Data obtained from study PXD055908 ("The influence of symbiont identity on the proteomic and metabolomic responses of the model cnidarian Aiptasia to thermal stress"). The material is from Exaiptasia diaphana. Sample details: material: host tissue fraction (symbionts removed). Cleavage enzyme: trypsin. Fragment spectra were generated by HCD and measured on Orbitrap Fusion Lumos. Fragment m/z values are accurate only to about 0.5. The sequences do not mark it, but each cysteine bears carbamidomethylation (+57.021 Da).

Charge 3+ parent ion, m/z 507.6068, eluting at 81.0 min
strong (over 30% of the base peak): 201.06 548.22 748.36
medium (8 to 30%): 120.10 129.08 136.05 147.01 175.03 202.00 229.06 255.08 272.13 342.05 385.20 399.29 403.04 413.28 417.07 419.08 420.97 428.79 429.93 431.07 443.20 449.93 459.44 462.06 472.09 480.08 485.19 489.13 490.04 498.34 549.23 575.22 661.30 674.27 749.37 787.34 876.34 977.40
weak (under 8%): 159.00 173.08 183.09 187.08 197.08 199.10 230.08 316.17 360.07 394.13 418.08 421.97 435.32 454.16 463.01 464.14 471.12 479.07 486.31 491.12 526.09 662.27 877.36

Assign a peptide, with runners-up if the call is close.
DISDITQSIYIPR (prob. 99%)

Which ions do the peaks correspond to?
175.03 [y1]; 272.13 [y2]; 385.20 [y3]; 548.22 [y4]; 661.30 [y5]; 748.36 [y6]; 876.34 [y7]; 977.40 [y8]; 489.13 [y8++]; 229.06 [b2]; 316.17 [b3]; 431.07 [b4]; 674.27 [b12++]; 255.08 [y2-NH3]; 526.09 [b5-H2O]; 201.06 [a2]; 136.05 [imm Y]; 549.23 [y4 13C]; 662.27 [y5 13C]; 749.37 [y6 13C]; 877.36 [y7 13C]